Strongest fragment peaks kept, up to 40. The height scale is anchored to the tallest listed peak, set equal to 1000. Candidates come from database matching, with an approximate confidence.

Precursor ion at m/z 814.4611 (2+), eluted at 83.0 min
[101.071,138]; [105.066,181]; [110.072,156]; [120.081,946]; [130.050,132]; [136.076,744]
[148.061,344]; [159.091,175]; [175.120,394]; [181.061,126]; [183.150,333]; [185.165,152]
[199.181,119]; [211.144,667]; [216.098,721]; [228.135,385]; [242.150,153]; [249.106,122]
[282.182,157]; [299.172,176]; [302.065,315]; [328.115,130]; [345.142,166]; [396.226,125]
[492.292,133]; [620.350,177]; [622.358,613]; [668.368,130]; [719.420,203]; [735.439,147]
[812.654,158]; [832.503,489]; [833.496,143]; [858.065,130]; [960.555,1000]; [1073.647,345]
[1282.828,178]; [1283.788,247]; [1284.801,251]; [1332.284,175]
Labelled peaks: 175.12 [y1 +R] | 492.29 [y4 +AFV] | 620.35 [y5 +Q] | 719.42 [y6 +V] | 832.50 [y7 +L] | 960.56 [y8 +Q] | 1073.65 [y9 +I] | 1283.79 [y11 +PL] | 216.10 [b2 +SQ] | 345.14 [b3 +E] | 668.37 [b6 +PLI] | 328.12 [b3-NH3] | 183.15 [internal PL-CO] | 211.14 [internal PL] | 228.14 [internal VQ] | 242.15 [internal IQ] | 299.17 [internal VQA] | 101.07 [imm Q] | 120.08 [imm F] | 1284.80 [y11 isotope]
ID: SQEPLIQLVQAFVR
Conf.: firm, 99%
PTMs: none
Error: -1.0 ppm
Bond coverage: 9 of 13
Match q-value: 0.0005
Taxon: Mus musculus
Specificity: one end was not made by the enzyme

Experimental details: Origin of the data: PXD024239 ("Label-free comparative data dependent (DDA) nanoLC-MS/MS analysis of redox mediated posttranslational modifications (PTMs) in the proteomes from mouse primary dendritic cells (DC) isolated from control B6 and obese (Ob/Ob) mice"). The sample was prepared from Mus musculus. Digestion enzyme: trypsin. Measurements were performed with Q Exactive HF as the instrument.